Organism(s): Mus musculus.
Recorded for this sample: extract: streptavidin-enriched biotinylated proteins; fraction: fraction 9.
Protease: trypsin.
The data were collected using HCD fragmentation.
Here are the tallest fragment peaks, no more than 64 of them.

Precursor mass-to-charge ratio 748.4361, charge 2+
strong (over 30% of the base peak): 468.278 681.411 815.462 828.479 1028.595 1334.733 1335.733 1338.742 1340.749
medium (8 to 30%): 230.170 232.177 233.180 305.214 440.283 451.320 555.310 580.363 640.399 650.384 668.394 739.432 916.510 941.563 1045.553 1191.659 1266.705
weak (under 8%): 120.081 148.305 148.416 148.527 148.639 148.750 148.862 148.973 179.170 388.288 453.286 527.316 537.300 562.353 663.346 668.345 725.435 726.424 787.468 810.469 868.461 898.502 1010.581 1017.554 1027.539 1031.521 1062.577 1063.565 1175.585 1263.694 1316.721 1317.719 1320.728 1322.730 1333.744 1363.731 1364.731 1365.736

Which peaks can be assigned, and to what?
m/z 120.081: imm(F)
m/z 305.214: intact tag
m/z 440.283: a1
m/z 451.320: y1
m/z 468.278: b1
m/z 527.316: a2
m/z 537.300: b2-H2O
m/z 555.310: b2
m/z 562.353: y2-H2O
m/z 580.363: y2
m/z 640.399: a3
m/z 650.384: b3-H2O
m/z 668.394: b3
m/z 681.411: y3
m/z 739.432: parent-H2O²⁺
m/z 787.468: a4
m/z 810.469: y4-H2O
m/z 815.462: b4
m/z 828.479: y4
m/z 898.502: b5-H2O
m/z 916.510: b5
m/z 941.563: y5
m/z 1010.581: y6-H2O
m/z 1017.554: a6
m/z 1027.539: b6-H2O
m/z 1028.595: y6
m/z 1045.553: b6

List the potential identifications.
[+304.2071]-YSIFTEK[+304.2071] (0.99)

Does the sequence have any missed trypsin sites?
Zero.